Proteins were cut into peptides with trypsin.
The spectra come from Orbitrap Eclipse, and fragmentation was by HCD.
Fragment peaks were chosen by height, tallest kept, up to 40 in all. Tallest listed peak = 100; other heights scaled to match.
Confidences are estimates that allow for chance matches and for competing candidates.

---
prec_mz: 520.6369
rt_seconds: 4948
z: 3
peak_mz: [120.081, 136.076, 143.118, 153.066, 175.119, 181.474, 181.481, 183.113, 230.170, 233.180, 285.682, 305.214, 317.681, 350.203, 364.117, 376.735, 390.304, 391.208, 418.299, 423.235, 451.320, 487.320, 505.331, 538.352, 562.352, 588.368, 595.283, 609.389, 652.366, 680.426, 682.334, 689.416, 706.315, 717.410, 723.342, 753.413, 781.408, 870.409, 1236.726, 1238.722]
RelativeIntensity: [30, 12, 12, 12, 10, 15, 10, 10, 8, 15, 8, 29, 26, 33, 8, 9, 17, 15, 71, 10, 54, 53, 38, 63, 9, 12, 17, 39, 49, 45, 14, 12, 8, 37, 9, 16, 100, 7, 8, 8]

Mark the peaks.
m/z 451.320: y1
m/z 538.352: y2
m/z 609.389: y3
m/z 680.426: y4
m/z 418.299: b1
m/z 505.331: b2
m/z 652.366: b3
m/z 781.408: b4
m/z 487.320: b2-H2O
m/z 588.368: b3-CH4SO
m/z 717.410: b4-CH4SO
m/z 390.304: a1
m/z 753.413: a4
m/z 364.117: int SM(ox)E
m/z 305.214: cleaved tag

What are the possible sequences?
1) (tmtpro)-ISM(ox)EVAASK(tmtpro) [99%]